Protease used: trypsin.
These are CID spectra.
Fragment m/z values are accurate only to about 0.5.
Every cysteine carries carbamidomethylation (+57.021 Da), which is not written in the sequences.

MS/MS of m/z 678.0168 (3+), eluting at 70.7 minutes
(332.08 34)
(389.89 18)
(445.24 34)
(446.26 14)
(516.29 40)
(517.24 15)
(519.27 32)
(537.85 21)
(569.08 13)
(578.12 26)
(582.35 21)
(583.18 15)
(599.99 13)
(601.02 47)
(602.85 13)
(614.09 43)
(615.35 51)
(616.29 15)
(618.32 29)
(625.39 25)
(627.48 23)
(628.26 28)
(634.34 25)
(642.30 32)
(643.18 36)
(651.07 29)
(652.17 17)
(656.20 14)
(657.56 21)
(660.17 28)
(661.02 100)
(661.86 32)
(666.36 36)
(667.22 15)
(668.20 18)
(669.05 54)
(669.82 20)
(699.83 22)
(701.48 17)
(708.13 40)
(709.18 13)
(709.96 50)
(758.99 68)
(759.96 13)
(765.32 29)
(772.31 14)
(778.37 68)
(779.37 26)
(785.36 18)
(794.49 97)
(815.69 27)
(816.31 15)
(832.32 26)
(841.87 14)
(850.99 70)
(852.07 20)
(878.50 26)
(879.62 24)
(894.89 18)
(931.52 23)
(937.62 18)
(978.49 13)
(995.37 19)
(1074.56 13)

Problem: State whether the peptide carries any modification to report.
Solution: Nope.

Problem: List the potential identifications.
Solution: DQTGLVSQEPVLFNDTIR, probability 99%

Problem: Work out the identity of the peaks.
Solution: {"b10-H2O^2+": 519.27, "y9^2+": 537.85, "b11^2+": 578.12, "b6": 614.09, "y5": 618.32, "b12-H2O^2+": 625.39, "b12^2+": 634.34, "y11^2+": 666.36, "b13^2+": 708.13, "y12^2+": 709.96, "y6": 765.32, "y7": 878.50, "y16^2+": 894.89, "y9": 1074.56}

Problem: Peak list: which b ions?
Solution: b6, b11, b12 and b13.

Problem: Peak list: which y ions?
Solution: y5, y6, y7, y9, y11, y12 and y16.

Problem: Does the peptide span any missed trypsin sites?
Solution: The peptide contains none.